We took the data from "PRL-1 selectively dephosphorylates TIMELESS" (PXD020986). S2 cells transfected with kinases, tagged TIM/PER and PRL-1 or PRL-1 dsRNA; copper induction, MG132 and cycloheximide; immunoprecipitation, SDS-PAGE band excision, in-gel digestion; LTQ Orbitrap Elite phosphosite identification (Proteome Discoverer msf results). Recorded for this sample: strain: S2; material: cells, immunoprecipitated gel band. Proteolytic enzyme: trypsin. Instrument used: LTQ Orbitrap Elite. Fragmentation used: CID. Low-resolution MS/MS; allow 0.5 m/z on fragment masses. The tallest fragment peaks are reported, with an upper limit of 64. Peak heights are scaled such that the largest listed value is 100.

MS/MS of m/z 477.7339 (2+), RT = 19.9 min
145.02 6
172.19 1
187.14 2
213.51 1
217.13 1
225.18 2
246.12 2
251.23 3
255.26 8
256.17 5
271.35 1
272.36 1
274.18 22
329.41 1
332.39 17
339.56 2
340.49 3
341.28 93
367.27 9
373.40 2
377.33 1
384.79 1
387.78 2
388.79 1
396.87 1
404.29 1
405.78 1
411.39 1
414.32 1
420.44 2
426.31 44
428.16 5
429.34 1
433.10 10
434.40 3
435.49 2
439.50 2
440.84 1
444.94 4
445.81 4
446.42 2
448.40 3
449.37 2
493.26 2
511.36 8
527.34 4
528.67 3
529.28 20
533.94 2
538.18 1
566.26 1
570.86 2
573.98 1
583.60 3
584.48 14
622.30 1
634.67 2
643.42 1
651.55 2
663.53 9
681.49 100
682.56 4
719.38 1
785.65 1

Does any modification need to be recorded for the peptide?
No, none to report.

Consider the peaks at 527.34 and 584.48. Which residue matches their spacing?
Peak-to-peak difference 57.14; matches glycine (G), residue mass 57.02.

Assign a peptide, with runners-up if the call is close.
SGEPGTPGPR
Probability correct: 99%

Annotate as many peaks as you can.
426.31	y(4)
527.34	y(5)
584.48	y(6)
681.49	y(7)
341.28	y(7)(2+)
434.40	y(9)(2+)
145.02	b(2)
274.18	b(3)
428.16	b(5)
529.28	b(6)
332.39	y(7)-H2O(2+)
511.36	b(6)-H2O
246.12	a(3)
255.26	y(2)-NH3 or y(5)-H2O(2+)
429.34	b(5)+i
682.56	y(7)+i

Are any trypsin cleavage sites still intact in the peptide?
No site was missed.

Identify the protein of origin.
Viking, isoform A (vkg, Q9VMV5), residues 110 to 119; the same sequence is also encoded elsewhere (other genes: 1).

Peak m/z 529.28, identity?
You are looking at b(6) at m/z 529.28, which corresponds to the first 6 residues (SGEPGT), charge 1+.

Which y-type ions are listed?
y4, y5, y6, y7 and y9.